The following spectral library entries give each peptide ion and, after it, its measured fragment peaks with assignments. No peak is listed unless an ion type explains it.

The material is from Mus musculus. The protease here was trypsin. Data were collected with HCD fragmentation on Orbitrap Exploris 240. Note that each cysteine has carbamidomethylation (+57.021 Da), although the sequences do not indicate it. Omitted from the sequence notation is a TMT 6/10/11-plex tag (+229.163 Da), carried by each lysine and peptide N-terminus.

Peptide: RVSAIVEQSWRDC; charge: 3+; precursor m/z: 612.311
112.085 83 imm R-NH3
159.089 541 imm W
179.046 127 y1
193.636 113 b1²⁺
230.167 201 whole tag
274.115 97 int(SW)
286.685 182 b3²⁺
294.071 140 y2
322.203 555 b4²⁺
378.744 458 b5²⁺
428.278 382 b6²⁺
433.143 259 y3-NH3
450.169 169 y3
492.798 469 b7²⁺
555.337 325 b3-NH3
556.826 285 b8²⁺
572.362 89 b3
591.336 128 b9-H2O²⁺
600.341 148 b9²⁺
606.636 126 p-NH3³⁺
615.405 377 a4
626.372 928 b4-NH3
636.246 325 y4
643.399 620 b4
723.275 770 y5
728.485 549 a5
739.454 484 b5-NH3
756.480 644 b5
827.552 202 a6
833.321 110 y6-H2O
834.305 387 y6-NH3
838.521 103 b6-NH3
851.332 705 y6
855.547 182 b6
956.593 177 a7
962.363 236 y7-H2O
980.372 999 y7
984.588 197 b7
1079.438 524 y8
1192.522 84 y9
Certainty: firm

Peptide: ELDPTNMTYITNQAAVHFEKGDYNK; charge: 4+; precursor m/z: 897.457
110.070 143 imm H
120.079 71 imm F
136.074 539 imm Y
230.166 345 whole tag
359.208 79 b1
376.270 145 y1
472.290 65 b2
490.312 67 y2
587.315 999 b3
653.372 202 y3
656.359 73 y7²⁺
684.366 51 b4
729.892 211 y8²⁺
767.401 129 b5-H2O
785.411 231 b5
798.420 264 y9²⁺
798.921 301 y9²⁺ isotope
825.417 136 y5
847.953 100 y10²⁺
848.456 113 y10²⁺ isotope
883.472 118 y11²⁺
883.972 155 y11²⁺ isotope
899.453 471 b6
910.470 56 y12-NH3²⁺
918.988 129 y12²⁺
919.491 163 y12²⁺ isotope
974.507 52 y13-NH3²⁺
975.007 81 y13-NH3²⁺ isotope
1030.491 154 b7
1040.037 55 y14²⁺
1040.539 91 y14²⁺ isotope
1090.563 104 y15²⁺
1091.062 201 y15²⁺ isotope
1113.525 174 b8-H2O
1131.537 153 b8
1182.671 53 y6
1294.595 94 b9
1311.710 55 y7
1458.776 69 y8
1459.781 71 y8 isotope
1595.836 64 y9
1596.834 72 y9 isotope
Certainty: firm